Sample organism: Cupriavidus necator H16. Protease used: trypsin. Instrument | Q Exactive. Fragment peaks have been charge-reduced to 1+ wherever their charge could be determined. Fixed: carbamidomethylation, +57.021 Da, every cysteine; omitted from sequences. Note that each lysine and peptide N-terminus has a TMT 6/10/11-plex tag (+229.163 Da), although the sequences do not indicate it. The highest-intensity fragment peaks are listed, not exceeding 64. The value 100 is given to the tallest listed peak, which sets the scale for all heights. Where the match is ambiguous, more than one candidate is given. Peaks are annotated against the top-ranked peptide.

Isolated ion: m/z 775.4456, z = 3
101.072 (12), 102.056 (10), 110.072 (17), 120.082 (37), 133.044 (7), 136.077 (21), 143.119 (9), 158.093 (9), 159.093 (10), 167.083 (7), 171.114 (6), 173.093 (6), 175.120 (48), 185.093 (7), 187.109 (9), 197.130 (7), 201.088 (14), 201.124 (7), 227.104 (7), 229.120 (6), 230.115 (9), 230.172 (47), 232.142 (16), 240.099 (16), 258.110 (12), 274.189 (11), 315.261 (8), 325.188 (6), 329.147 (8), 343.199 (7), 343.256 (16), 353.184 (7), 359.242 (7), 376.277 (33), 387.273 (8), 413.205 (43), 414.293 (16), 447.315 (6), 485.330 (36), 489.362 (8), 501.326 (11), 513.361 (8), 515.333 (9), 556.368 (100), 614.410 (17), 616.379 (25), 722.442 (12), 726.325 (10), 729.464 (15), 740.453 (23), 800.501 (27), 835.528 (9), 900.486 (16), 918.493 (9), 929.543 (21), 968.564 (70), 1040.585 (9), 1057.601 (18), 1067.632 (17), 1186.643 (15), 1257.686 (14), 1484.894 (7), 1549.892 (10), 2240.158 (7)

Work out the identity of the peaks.
imm(Q) (101.07); imm(E) (102.06); internal VA-CO (143.12); y1-NH3 (158.09); internal PS-H2O (167.08); internal VA (171.11); internal AE-CO (173.09); y1 (175.12); internal PS (185.09); internal AE (201.09); internal SL (201.12); internal LD (229.12); internal TQ (230.12); cleaved tag (230.17); internal EQ-H2O (240.10); internal EQ (258.11); y2 (274.19); a1 (315.26); internal ITQ-H2O (325.19); internal AEQ (329.15); internal ITQ (343.20); b1 (343.26); y3 (387.27); internal PSLD (413.21); b2 (414.29); b3 (485.33); y4 (515.33); b4 (556.37); y5 (616.38); b6-H2O (722.44); y6 (729.46); b6 (740.45); y7 (800.50); b7-H2O (835.53); y8 (929.54); b8 (968.56); y9-NH3 (1040.59); y9 (1057.60); b9 (1067.63); y10 (1186.64); y11 (1257.69)

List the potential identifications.
#1 IAAAPSLDVAEQEAITQLVR (probable, 90%)

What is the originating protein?
Acetylornithine deacetylase (argE1, Q0KBN2), residues 318 to 337.

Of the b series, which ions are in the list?
b1, b2, b3, b4, b6, b8 and b9.

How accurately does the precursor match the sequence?
Error in ppm: +8.6 (calculated m/z 775.4389).